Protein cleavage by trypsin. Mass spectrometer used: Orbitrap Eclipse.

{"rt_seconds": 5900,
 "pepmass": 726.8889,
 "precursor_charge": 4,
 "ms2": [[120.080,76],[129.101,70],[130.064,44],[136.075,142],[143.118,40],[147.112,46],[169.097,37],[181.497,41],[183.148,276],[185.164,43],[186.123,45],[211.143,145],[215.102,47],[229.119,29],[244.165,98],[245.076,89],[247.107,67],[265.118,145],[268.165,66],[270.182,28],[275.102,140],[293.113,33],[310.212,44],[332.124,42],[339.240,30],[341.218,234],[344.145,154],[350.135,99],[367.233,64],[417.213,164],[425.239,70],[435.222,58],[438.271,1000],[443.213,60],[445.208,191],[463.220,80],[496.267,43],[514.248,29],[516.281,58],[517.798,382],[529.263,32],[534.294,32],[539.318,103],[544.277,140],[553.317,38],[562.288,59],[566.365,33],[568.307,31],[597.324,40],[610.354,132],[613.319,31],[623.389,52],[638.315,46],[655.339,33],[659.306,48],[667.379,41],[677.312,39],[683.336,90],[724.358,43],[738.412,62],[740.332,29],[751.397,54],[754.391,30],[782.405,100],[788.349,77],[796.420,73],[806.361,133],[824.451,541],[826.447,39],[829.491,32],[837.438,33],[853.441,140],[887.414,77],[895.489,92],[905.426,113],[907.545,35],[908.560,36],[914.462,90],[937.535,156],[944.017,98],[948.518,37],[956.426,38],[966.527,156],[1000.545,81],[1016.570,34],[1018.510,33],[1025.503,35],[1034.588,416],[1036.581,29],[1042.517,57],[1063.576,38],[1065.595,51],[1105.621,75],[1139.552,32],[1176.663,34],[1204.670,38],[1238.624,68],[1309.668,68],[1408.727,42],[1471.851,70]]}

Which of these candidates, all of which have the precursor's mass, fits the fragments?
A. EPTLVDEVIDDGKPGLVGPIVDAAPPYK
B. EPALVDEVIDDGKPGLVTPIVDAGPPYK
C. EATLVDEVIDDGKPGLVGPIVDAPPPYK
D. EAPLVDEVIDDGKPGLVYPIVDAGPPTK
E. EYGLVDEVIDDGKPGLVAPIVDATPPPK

The answer is EYGLVDEVIDDGKPGLVAPIVDATPPPK, option E.

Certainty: 0.99
Identified fragments: 438.271 = y4 | 824.451 = y8 | 1034.588 = y10 | 517.798 = y10 2+ | 183.148 = int PI-CO | 341.218 = y3 | 445.208 = b4-H2O | 937.535 = y9 | 344.145 = int VDE | 265.118 = a2 | 211.143 = int PI | 136.075 = Y immonium | 544.277 = b5-H2O | 275.102 = b2-H2O | 806.361 = b7 | 610.354 = y6 | 905.426 = b8 | 539.318 = y5 | 350.135 = b3 | 944.017 = y19 2+ | 244.165 = y2 | 245.076 = int DE | 463.220 = b4 | 887.414 = b8-H2O | 788.349 = b7-H2O | 1105.621 = y11 | 425.239 = int PIVD | 1471.851 = y15 | 129.101 = y1-H2O | 268.165 = int PGL | 367.233 = int PGLV | 443.213 = int VDEV | 562.288 = b5 | 435.222 = a4 | 659.306 = b6-H2O | 215.102 = int VD | 147.112 = y1 | 186.123 = int GK | 310.212 = int PIV | 332.124 = b3-H2O | 667.379 = y20 3+ | 597.324 = int PIVDAT | 677.312 = b6 | 553.317 = y11 2+ | 169.097 = int AP | 1016.570 = y10-H2O | 293.113 = b2 | 1018.510 = b9 | 534.294 = a5 | 229.119 = int EV | 270.182 = int GLV